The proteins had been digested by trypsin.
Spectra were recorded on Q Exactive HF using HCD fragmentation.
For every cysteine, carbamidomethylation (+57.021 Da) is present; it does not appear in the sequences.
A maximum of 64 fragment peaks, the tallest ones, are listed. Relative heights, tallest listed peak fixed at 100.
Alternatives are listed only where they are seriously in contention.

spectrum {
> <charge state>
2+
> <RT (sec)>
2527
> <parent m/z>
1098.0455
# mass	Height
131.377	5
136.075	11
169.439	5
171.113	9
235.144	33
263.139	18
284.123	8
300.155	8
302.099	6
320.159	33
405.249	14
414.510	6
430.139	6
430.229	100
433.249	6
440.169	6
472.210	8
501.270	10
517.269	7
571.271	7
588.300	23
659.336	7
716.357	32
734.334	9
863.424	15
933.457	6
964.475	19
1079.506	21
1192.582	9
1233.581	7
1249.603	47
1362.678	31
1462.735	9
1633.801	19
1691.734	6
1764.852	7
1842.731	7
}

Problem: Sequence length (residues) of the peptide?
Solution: Its length is 22 residues.

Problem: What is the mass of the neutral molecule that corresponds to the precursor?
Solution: 2194.076 Da, i.e. (m/z − 1.00728) × 2.

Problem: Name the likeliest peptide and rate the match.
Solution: YVGLEGDVLGIDTFGASAPGEK - 99%

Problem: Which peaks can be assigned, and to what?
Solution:
y4: 430.23
y13: 1249.60
b3: 320.16
a2: 235.14
y8: 716.36
y14: 1362.68
y6: 588.30
y11: 1079.51
y10: 964.48
y17: 1633.80
b2: 263.14
y9: 863.42
a4: 405.25
Imm-Y: 136.08
y5: 501.27
b7: 734.33
y12: 1192.58
internal-GL: 171.11
internal-GLE: 300.16
internal-PGE: 284.12
y6-NH3: 571.27
y7: 659.34
internal-EGD: 302.10
b4: 433.25

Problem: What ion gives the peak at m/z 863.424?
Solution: The m/z 863.424 peak is y9, meaning the last 9 residues (FGASAPGEK), charge 1+.

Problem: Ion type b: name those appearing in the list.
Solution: b2, b3, b4 and b7.

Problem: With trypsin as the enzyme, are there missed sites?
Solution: None.